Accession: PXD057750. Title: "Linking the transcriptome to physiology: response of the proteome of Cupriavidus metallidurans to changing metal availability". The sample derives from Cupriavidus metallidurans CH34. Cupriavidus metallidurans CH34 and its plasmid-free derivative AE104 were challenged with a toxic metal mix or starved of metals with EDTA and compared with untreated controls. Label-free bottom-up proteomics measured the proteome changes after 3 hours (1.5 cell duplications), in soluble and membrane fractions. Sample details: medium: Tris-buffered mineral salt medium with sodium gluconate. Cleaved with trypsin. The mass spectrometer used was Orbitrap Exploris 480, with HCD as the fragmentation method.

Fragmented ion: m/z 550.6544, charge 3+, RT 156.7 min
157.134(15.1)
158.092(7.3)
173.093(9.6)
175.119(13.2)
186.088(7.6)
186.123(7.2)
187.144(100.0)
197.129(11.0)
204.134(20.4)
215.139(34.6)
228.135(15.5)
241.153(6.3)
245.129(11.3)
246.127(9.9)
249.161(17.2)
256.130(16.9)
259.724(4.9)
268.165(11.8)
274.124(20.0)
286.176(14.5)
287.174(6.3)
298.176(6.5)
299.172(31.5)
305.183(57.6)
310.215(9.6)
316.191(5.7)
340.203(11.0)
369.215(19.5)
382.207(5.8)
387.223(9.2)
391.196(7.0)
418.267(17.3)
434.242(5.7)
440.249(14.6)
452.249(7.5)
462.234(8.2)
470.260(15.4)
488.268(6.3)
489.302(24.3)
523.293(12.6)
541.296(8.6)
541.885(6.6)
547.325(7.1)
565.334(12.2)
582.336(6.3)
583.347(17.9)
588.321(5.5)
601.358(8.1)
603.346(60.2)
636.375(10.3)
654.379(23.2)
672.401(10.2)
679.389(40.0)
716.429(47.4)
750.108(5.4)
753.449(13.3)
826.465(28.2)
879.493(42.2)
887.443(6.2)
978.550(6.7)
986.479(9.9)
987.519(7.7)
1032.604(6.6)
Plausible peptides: {"TLTATLAVYLNALTGK": "99%"}
Mods: none; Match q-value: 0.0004; Species: Cupriavidus metallidurans
Peaks accounted for:
158.092 → int(NA-28)
173.093 → int(TA)
186.088 → int(NA)
186.123 → y2-18
187.144 → a2
197.129 → b2-18
204.134 → y2
215.139 → b2
228.135 → int(LN)
268.165 → int(LTA-18)
286.176 → int(LTA)
287.174 → y3-18
298.176 → b3-18
299.172 → int(LNA)
305.183 → y3
316.191 → b3
369.215 → b4-18
387.223 → b4
391.196 → int(YLN)
418.267 → y4
440.249 → y8^2+
462.234 → int(YLNA)
470.260 → b5-18
488.268 → b5
489.302 → y5
583.347 → b6-18
601.358 → b6
603.346 → y6
654.379 → b7-18
672.401 → b7
716.429 → y7
753.449 → b8-18
879.493 → y8
978.550 → y9